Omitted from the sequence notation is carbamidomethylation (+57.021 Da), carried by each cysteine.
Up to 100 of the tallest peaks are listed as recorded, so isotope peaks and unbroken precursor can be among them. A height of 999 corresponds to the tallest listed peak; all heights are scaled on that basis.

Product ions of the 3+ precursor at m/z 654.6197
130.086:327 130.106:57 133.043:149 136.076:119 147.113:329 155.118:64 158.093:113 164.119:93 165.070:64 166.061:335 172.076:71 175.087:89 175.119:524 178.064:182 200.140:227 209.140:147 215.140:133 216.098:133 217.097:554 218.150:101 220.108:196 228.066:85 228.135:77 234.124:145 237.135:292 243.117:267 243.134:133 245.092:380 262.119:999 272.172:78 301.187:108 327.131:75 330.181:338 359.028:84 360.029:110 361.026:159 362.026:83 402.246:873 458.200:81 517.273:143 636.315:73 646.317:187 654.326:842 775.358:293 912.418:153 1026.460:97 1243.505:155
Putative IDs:
- FNIESQGCNHEEDAGVR (confidence 99%)
Monoisotopic mass: 1960.8334 Da
Bond coverage: 9 of 16
Source protein: Lysyl oxidase homolog (LOXL2, F6QDE2)
Observed mass: 1960.837 Da
Ions assigned: 175.119 [y1] | 402.246 [y4] | 517.273 [y5] | 646.317 [y6] | 775.358 [y7] | 912.418 [y8] | 1026.460 [y9] | 1243.505 [y11] | 262.119 [b2] | 158.093 [y1-NH3] | 245.092 [b2-NH3] | 234.124 [a2] | 200.140 [internal NI-CO] | 215.140 [internal IE-CO] | 216.098 [internal SQ] | 228.135 [internal NI] | 243.134 [internal IE] | 133.043 [imm. C(cam)]

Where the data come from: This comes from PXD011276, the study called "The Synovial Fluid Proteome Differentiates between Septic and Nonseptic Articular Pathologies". Species of origin: Equus caballus. Sample details: material: synovial fluid; health: osteoarthritis; extract: ProteoMiner low-abundance protein enrichment, on-bead tryptic digest. The peptides result from digestion with trypsin. Instrument: Q Exactive.